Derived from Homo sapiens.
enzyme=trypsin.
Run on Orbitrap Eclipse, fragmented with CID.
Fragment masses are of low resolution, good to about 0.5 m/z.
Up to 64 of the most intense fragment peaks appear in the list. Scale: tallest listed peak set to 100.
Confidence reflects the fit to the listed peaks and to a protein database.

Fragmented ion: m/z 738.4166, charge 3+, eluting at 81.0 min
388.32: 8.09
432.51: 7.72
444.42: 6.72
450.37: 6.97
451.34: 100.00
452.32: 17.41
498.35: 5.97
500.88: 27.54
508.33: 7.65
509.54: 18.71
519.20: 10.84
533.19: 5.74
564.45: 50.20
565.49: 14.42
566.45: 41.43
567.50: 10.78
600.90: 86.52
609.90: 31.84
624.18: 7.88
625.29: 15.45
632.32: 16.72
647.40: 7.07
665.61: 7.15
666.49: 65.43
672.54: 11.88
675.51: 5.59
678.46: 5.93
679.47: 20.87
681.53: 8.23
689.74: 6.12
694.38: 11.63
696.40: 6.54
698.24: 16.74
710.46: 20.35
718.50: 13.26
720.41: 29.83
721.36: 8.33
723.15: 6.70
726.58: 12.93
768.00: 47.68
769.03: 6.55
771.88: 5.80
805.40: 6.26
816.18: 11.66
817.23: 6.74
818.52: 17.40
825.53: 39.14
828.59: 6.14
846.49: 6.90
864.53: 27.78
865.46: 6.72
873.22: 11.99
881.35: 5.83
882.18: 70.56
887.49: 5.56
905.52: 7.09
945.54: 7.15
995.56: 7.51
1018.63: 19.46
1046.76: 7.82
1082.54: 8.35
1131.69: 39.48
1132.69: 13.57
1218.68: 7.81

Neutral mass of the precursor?
Neutral mass = 3 × (m/z − 1.00728) = 2212.228 Da.

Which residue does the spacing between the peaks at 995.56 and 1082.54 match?
gap=86.98; residue=serine (S); residue mass=87.03

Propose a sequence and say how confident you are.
{"[TMTpro]-VEADVSLLSMQGDLK[TMTpro]": "99%"}

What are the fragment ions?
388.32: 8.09 [unassigned]
432.51: 7.72 [unassigned]
444.42: 6.72 [unassigned]
450.37: 6.97 [unassigned]
451.34: 100.00 [y1]
452.32: 17.41 [y1 iso1]
498.35: 5.97 [y6²⁺]
500.88: 27.54 [b7-H2O²⁺]
508.33: 7.65 [unassigned]
509.54: 18.71 [unassigned]
519.20: 10.84 [unassigned]
533.19: 5.74 [unassigned]
564.45: 50.20 [y2]
565.49: 14.42 [y2 iso1]
566.45: 41.43 [b8²⁺]
567.50: 10.78 [unassigned]
600.90: 86.52 [b9-H2O²⁺]
609.90: 31.84 [b9²⁺]
624.18: 7.88 [unassigned]
625.29: 15.45 [unassigned]
632.32: 16.72 [unassigned]
647.40: 7.07 [unassigned]
665.61: 7.15 [unassigned]
666.49: 65.43 [b10-H2O²⁺]
672.54: 11.88 [unassigned]
675.51: 5.59 [b10²⁺]
678.46: 5.93 [unassigned]
679.47: 20.87 [y3]
681.53: 8.23 [unassigned]
689.74: 6.12 [unassigned]
694.38: 11.63 [unassigned]
696.40: 6.54 [unassigned]
698.24: 16.74 [y10²⁺]
710.46: 20.35 [unassigned]
718.50: 13.26 [y4-H2O]
720.41: 29.83 [unassigned]
721.36: 8.33 [unassigned]
723.15: 6.70 [unassigned]
726.58: 12.93 [unassigned]
768.00: 47.68 [b12²⁺]
769.03: 6.55 [unassigned]
771.88: 5.80 [unassigned]
805.40: 6.26 [y12²⁺]
816.18: 11.66 [unassigned]
817.23: 6.74 [unassigned]
818.52: 17.40 [b5]
825.53: 39.14 [b13²⁺]
828.59: 6.14 [unassigned]
846.49: 6.90 [y5-H2O]
864.53: 27.78 [y5]
865.46: 6.72 [y5 iso1]
873.22: 11.99 [b14-H2O²⁺]
881.35: 5.83 [unassigned]
882.18: 70.56 [b14²⁺]
887.49: 5.56 [b6-H2O]
905.52: 7.09 [unassigned]
945.54: 7.15 [unassigned]
995.56: 7.51 [y6]
1018.63: 19.46 [b7]
1046.76: 7.82 [unassigned]
1082.54: 8.35 [y7]
1131.69: 39.48 [b8]
1132.69: 13.57 [b8 iso1]
1218.68: 7.81 [b9]

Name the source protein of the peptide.
Protein AHNAK2 (AHNAK2, Q8IVF2), residues 705 to 719.